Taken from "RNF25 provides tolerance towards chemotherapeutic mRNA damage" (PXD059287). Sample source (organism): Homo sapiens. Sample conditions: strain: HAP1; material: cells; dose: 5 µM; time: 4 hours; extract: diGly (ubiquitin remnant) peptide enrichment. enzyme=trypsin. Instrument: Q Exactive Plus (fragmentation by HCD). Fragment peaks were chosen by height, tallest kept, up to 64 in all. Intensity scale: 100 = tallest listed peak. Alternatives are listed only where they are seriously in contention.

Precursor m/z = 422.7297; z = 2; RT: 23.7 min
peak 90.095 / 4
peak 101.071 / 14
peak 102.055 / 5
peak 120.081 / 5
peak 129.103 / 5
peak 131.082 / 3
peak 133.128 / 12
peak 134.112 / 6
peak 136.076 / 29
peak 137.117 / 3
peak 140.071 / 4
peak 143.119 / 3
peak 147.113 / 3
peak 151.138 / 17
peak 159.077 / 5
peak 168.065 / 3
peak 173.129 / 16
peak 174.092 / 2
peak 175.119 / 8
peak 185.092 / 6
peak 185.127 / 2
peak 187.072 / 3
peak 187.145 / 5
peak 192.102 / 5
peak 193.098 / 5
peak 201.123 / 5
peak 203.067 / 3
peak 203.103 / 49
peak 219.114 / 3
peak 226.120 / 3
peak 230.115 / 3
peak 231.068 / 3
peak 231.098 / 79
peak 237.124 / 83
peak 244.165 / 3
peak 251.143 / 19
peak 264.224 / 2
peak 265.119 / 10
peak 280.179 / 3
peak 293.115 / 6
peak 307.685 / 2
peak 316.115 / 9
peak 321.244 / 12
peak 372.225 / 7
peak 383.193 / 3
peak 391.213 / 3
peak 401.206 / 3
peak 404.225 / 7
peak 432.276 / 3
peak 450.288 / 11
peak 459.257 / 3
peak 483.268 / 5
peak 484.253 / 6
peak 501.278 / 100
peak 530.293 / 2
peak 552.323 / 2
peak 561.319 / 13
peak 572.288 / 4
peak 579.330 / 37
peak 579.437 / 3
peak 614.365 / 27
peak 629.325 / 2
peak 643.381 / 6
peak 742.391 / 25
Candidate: not identified
Precursor neutral mass: 843.445 Da